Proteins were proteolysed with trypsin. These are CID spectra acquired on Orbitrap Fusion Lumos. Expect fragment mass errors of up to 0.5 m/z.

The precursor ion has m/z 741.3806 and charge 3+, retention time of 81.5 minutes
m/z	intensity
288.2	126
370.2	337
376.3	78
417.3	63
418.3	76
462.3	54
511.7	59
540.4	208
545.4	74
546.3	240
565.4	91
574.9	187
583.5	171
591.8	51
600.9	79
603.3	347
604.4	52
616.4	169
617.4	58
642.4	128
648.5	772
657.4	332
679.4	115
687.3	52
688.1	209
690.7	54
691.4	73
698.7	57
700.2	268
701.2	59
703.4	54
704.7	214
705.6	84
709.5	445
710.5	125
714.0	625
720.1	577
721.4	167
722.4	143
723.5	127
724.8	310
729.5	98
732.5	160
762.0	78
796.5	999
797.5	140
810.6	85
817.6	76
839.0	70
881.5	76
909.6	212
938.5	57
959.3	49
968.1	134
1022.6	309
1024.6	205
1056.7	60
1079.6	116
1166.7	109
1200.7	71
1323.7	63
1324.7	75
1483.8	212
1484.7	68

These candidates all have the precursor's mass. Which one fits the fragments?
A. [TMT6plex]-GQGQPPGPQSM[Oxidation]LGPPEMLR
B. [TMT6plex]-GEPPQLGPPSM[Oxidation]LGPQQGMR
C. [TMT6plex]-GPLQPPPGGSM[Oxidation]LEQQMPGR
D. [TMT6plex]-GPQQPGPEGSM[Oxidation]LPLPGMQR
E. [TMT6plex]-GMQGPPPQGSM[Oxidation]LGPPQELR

The answer is E.

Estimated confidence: 99%
Interpreted peaks: 288.2 (y2) | 370.2 (y6²⁺) | 417.3 (y3) | 418.3 (b2) | 540.4 (b9²⁺) | 545.4 (y4) | 546.3 (b3) | 574.9 (b10-H2O²⁺) | 600.9 (y11²⁺) | 603.3 (b4) | 604.4 (b4 13C) | 642.4 (y5) | 648.5 (b11-H2O²⁺) | 657.4 (b11²⁺) | 762.0 (y14²⁺) | 796.5 (y7) | 810.6 (y15²⁺) | 839.0 (y16²⁺) | 909.6 (y8) | 968.1 (b17²⁺) | 1022.6 (b8) | 1024.6 (b18²⁺) | 1056.7 (y9) | 1079.6 (b9) | 1166.7 (b10) | 1200.7 (y11) | 1483.8 (b13) | 1484.7 (b13 13C)